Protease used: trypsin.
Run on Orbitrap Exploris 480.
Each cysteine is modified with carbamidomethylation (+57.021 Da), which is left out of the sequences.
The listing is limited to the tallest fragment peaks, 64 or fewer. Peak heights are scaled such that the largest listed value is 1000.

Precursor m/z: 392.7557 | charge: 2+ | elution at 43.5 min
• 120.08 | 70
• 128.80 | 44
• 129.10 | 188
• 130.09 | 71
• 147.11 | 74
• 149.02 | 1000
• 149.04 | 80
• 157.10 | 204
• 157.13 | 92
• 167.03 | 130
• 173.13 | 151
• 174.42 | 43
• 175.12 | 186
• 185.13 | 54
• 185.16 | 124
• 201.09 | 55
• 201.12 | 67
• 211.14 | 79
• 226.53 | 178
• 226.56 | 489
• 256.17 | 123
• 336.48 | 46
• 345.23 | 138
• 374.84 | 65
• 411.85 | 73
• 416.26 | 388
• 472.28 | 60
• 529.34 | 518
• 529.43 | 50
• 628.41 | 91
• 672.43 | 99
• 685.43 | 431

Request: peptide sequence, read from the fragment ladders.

Precursor: m/z 392.7557; charge: 2+; neutral mass: 783.497 Da.

Start at 19.018 (water plus a proton) and follow the y series from the C-terminus:
y1 175.12: +156.10 = R
y3 345.23: +170.11 = a gap that may be A + V, or G + L/I (this step gives no order)
y4 416.26: +71.03 = A
y5 529.34: +113.08 = L/I
y6 628.41: +99.07 = V
y7 685.43: +57.02 = G
Final y -> MH+: 99.07 = V

In the b series, reading runs from the N-terminus and begins at a proton (1.007):
b ion 157.10: +156.09 = a gap that may be R, or G + V (this step gives no order)
b ion 256.17: +99.07 = V

Together the steps give VGVLA<170.11>R, with each open stretch written as its mass. Mass does not tell L from I, so L stands for either.

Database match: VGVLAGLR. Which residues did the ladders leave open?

170.11 Da is GL, whose residues add up to 170.106.
Peptide mass: 783.497 Da (calculated).

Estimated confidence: near certain
Explained peaks: y(1) (175.12), y(3) (345.23), y(4) (416.26), y(5) (529.34), y(6) (628.41), y(7) (685.43), b(2) (157.10), b(3) (256.17), a(2) (129.10), int(LA-28) (157.13), int(LA) (185.13)